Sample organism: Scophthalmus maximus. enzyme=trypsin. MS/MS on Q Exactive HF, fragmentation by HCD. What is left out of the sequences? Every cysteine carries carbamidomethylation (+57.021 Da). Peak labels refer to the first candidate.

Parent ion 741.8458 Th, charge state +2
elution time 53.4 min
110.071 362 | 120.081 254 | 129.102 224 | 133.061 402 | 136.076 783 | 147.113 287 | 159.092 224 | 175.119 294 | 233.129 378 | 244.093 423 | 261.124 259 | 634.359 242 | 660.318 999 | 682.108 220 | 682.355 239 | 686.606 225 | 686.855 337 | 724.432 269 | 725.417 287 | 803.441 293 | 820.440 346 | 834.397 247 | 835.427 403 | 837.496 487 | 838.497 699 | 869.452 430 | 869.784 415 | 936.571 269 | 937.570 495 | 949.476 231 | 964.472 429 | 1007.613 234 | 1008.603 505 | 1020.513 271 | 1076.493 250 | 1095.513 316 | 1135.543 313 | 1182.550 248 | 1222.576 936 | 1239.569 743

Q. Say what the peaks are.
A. 129.102 [y_1-H2O], 136.076 [Y immonium], 147.113 [y_1], 159.092 [W immonium], 233.129 [a_2], 261.124 [b_2], 634.359 [y_5], 660.318 [y_11(2+)], 820.440 [y_6], 949.476 [y_7], 1020.513 [y_8], 1135.543 [y_9], 1222.576 [y_10]

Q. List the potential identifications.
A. YPSDAEWWSTLK
Reliability: high
Apparently also in the isolation window: DQGSMEDFVEGLR (2+), giving 175.119 [y_1], 244.093 [b_2], 835.427 [y_7], 964.472 [y_8], 1095.513 [y_9], 1182.550 [y_10], 1239.569 [y_11]